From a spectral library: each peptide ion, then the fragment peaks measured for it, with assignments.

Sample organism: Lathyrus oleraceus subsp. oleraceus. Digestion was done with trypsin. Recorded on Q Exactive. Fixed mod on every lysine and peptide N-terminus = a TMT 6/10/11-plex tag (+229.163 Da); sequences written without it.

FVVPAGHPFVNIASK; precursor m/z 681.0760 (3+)
110.072 / 0.70 "imm. H"
120.081 / 0.05 "imm. F"
141.102 / 0.01 "int PA-28"
162.103 / 0.01
167.093 / 0.12 "int GH-28"
169.097 / 0.03 "int PA"
173.150 / 0.01
186.153 / 0.01
188.160 / 0.01
195.087 / 0.02 "int GH"
200.139 / 0.03 "int NI-28"
214.119 / 0.04 "int VN"
217.134 / 0.34 "int PF-28"
219.149 / 0.03 "int FV-28"
226.118 / 0.03 "int PAG"
228.134 / 0.03 "int NI"
230.170 / 0.36 "intact tag"
235.119 / 0.05 "int HP"
245.128 / 0.34 "int PF"
247.144 / 0.02 "int FV"
253.249 / 0.30
255.256 / 0.35
259.268 / 0.30
294.120 / 0.01
313.244 / 0.01
314.150 / 0.01
316.202 / 0.01
335.182 / 0.08
344.197 / 0.07 "int PFV"
349.243 / 0.09 "a1"
351.312 / 0.01
359.171 / 0.01
361.187 / 0.04 "int FVN"
363.178 / 0.03 "int PAGH"
364.177 / 0.05
376.275 / 0.17 "y1"
377.238 / 0.30 "b1"
413.218 / 0.02
434.250 / 0.01
441.213 / 0.01
445.298 / 0.01 "y2-18"
446.273 / 0.01
448.312 / 0.12 "a2"
458.240 / 0.10 "int PFVN"
462.246 / 0.01
463.308 / 0.29 "y2"
475.323 / 0.02
476.307 / 0.65 "b2"
516.336 / 0.01 "y3-18"
531.386 / 0.01
533.343 / 0.01
534.345 / 0.45 "y3"
544.330 / 0.04
547.381 / 0.12 "a3"
571.323 / 0.02 "int PFVNI"
574.372 / 0.02
575.375 / 1.00 "b3"
577.842 / 0.01
617.372 / 0.01
647.429 / 0.14 "y4"
657.414 / 0.02
672.426 / 0.03 "b4"
715.471 / 0.05 "a5"
743.466 / 0.20 "b5"
760.487 / 0.01
761.472 / 0.26 "y5"
772.441 / 0.02
772.493 / 0.02 "a6"
799.479 / 0.01
800.487 / 0.64 "b6"
859.483 / 0.02
860.540 / 0.14 "y6"
909.554 / 0.27 "a7"
937.549 / 0.30 "b7"
1007.612 / 0.05 "y7"
1034.598 / 0.04 "b8"
1104.663 / 0.12 "y8"
1153.673 / 0.07 "a9"
1181.668 / 0.05 "b9"
1394.775 / 0.02 "b11"
Confidence: 99%

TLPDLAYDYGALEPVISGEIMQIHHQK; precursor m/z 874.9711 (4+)
110.072 / 0.31 "imm. H"
115.087 / 0.06
119.049 / 0.04
120.081 / 0.31
136.076 / 0.93 "imm. Y"
141.102 / 0.05
167.091 / 0.06
169.097 / 0.11
169.133 / 0.36 "int PV-28"
175.119 / 0.09
195.087 / 0.08
197.128 / 0.38 "int PV"
199.108 / 0.06 "int EP-28"
201.123 / 0.05 "int IS"
209.140 / 0.06
213.087 / 0.05 "int PD"
221.092 / 0.08 "int YG"
226.118 / 0.13
227.104 / 0.09 "int EP"
230.170 / 0.48 "intact tag"
235.111 / 0.06
240.097 / 0.04
242.150 / 0.06 "int QI"
243.134 / 0.07 "int LE"
248.181 / 0.33
251.102 / 0.10 "int YD-28"
253.247 / 0.58
255.256 / 0.62
258.109 / 0.05
259.267 / 0.63
274.103 / 0.09 "int SGE"
275.124 / 0.05 "int HH"
279.097 / 0.20 "int YD"
292.128 / 0.07 "int YGA"
298.139 / 0.18
310.139 / 0.04
310.213 / 0.06 "int PVI"
313.244 / 0.08
326.171 / 0.05 "int LPD"
331.217 / 0.23 "b1"
336.119 / 0.11 "int DYG"
345.196 / 0.11
350.135 / 0.07 "int AYD"
355.161 / 0.09
376.275 / 0.42 "y1"
387.188 / 0.08 "int ISGE"
397.207 / 0.05 "int PDLA"
416.308 / 0.04 "a2"
432.229 / 0.05
444.302 / 0.40 "b2"
487.308 / 0.10 "y2-17"
489.359 / 0.09
503.266 / 0.18
504.334 / 0.37 "y2"
560.359 / 0.04
583.306 / 0.07 "int PVISGE"
616.349 / 0.20
618.397 / 0.08
641.393 / 0.56 "y3"
656.381 / 0.93 "b4"
675.299 / 0.05 "int PDLAYD"
685.371 / 0.10
703.384 / 0.12
733.428 / 0.06
756.409 / 0.05
762.335 / 0.08
769.468 / 0.67 "b5"
774.421 / 0.19
774.903 / 0.08
778.453 / 0.42 "y4"
840.503 / 1.00 "b6"
857.456 / 0.10
891.380 / 0.06
891.539 / 0.08 "y5"
910.018 / 0.05
1003.568 / 0.15 "b7"
1010.521 / 0.17
1019.594 / 0.05 "y6"
1053.566 / 0.08
1081.559 / 0.17
1116.491 / 0.13
1118.593 / 0.53 "b8"
1150.633 / 0.22 "y7"
1172.597 / 0.05
1186.655 / 0.07
1278.678 / 0.06
1306.675 / 0.19
1407.721 / 0.13
1409.717 / 0.06 "b11"
1435.716 / 0.57
1441.775 / 0.04
1449.783 / 0.12 "y10"
1536.816 / 0.28 "y11"
1649.907 / 0.23 "y12"
1672.963 / 0.12
1820.026 / 0.24
1829.011 / 0.06
1846.021 / 0.14 "y14"
1919.095 / 0.10
2112.176 / 0.11
Confidence: 99%

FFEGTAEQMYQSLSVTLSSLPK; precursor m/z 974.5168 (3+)
110.072 / 0.01
120.081 / 0.02 "imm. F"
136.076 / 0.17 "imm. Y"
147.076 / 0.01
159.113 / 0.02
169.134 / 0.02
173.128 / 0.04 "int SL-28"
173.149 / 0.02
181.097 / 0.03
183.113 / 0.02 "int SL-18"
186.153 / 0.01
187.144 / 0.02 "int TL-28"
198.087 / 0.04 "int QS-18"
199.072 / 0.01
199.108 / 0.01
201.087 / 0.05 "int AE"
201.124 / 0.05 "int SL"
215.139 / 0.02 "int TL"
216.098 / 0.03 "int QS"
230.170 / 0.26 "intact tag"
232.111 / 0.01
240.098 / 0.04 "int EQ-18"
248.181 / 0.02
252.134 / 0.01
253.249 / 0.30
255.254 / 0.29
257.262 / 0.21
258.108 / 0.05 "int EQ"
259.268 / 0.12
266.150 / 0.02
267.116 / 0.02
270.145 / 0.07 "int SLS-18"
273.213 / 0.01
275.102 / 0.02
284.160 / 0.01
288.155 / 0.04 "int SLS"
292.129 / 0.05 "int YQ"
301.208 / 0.02
311.172 / 0.02
329.146 / 0.02 "int AEQ"
349.244 / 0.01 "a1"
353.181 / 0.01
361.151 / 0.04 "int YQS-18"
376.275 / 0.16 "y1"
377.238 / 0.07 "b1"
379.161 / 0.02 "int YQS"
380.193 / 0.02
381.177 / 0.01
397.208 / 0.02
401.242 / 0.01 "int LSVT"
402.256 / 0.02
423.171 / 0.02 "int QMY"
472.326 / 0.03
473.329 / 1.00 "y2"
497.247 / 0.05
514.767 / 0.01
523.346 / 0.01
524.307 / 0.07 "b2"
549.322 / 0.02
561.278 / 0.03
586.409 / 0.05 "y3"
644.161 / 0.01
653.350 / 0.14 "b3"
673.447 / 0.10 "y4"
710.372 / 0.08 "b4"
742.466 / 0.02 "y5-18"
760.474 / 0.16 "y5"
767.396 / 0.03
783.423 / 0.02 "a5"
793.406 / 0.07 "b5-18"
811.419 / 0.24 "b5"
848.472 / 0.02
854.461 / 0.03 "a6"
863.434 / 0.02
864.451 / 0.18 "b6-18"
873.559 / 0.03 "y6"
882.457 / 0.33 "b6"
983.508 / 0.03 "a7"
1010.501 / 0.02
1011.498 / 0.39 "b7"
1028.532 / 0.02
1037.550 / 0.02
1111.562 / 0.04 "a8"
1121.550 / 0.02 "b8-18"
1139.557 / 0.41 "b8"
1160.713 / 0.02 "y9"
1226.578 / 0.02
1270.602 / 0.31 "b9"
1406.686 / 0.02
1433.663 / 0.09 "b10"
1467.767 / 0.02
1507.929 / 0.02
1525.497 / 0.02
1577.760 / 0.02
2092.950 / 0.02
2129.251 / 0.02
2401.641 / 0.03
2505.179 / 0.03
2646.833 / 0.03
2660.474 / 0.02
Confidence: 99%

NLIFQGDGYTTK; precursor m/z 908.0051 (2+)
120.081 / 0.03 "imm. F"
136.076 / 0.02 "imm. Y"
173.150 / 0.06
175.156 / 0.01
186.153 / 0.05
188.159 / 0.03
230.170 / 0.45 "intact tag"
247.197 / 0.02
253.248 / 1.00
255.251 / 0.74
257.260 / 0.38
259.267 / 0.37
273.212 / 0.03
276.134 / 0.03 "int FQ"
299.191 / 0.01
301.207 / 0.01
316.218 / 0.11 "a1"
322.207 / 0.01
341.110 / 0.01
343.210 / 0.02
344.213 / 0.54 "b1"
345.197 / 0.03
351.312 / 0.02
376.276 / 0.17 "y1"
428.301 / 0.01
429.302 / 0.30 "a2"
457.297 / 0.54 "b2"
457.325 / 0.02
476.177 / 0.01
477.323 / 0.11 "y2"
525.359 / 0.02
531.297 / 0.02
542.386 / 0.09 "a3"
553.355 / 0.02 "b3-17"
569.397 / 0.01
570.381 / 0.34 "b3"
578.371 / 0.11 "y3"
666.365 / 0.01
689.455 / 0.04 "a4"
694.362 / 0.03
717.450 / 0.11 "b4"
734.478 / 0.03
741.433 / 0.01 "y4"
754.432 / 0.01
780.446 / 0.01 "y5-18"
795.408 / 0.02
798.456 / 0.21 "y5"
817.516 / 0.01 "a5"
845.506 / 0.06 "b5"
899.499 / 0.01 "p-17^2+"
902.532 / 0.02 "b6"
913.480 / 0.02 "y6"
970.503 / 0.10 "y7"
1000.528 / 0.01 "b7-17"
1017.557 / 0.05 "b7"
1063.550 / 0.01
1074.579 / 0.03 "b8"
1080.553 / 0.01 "y8-18"
1081.542 / 0.04 "y8-17"
1098.566 / 0.02 "y8"
1209.646 / 0.03
1227.624 / 0.01 "y9-18"
1245.632 / 0.06 "y9"
1339.231 / 0.01
1471.777 / 0.02
1529.935 / 0.01
1660.903 / 0.02
1694.655 / 0.02
1815.009 / 0.06 "p"
Confidence: 99%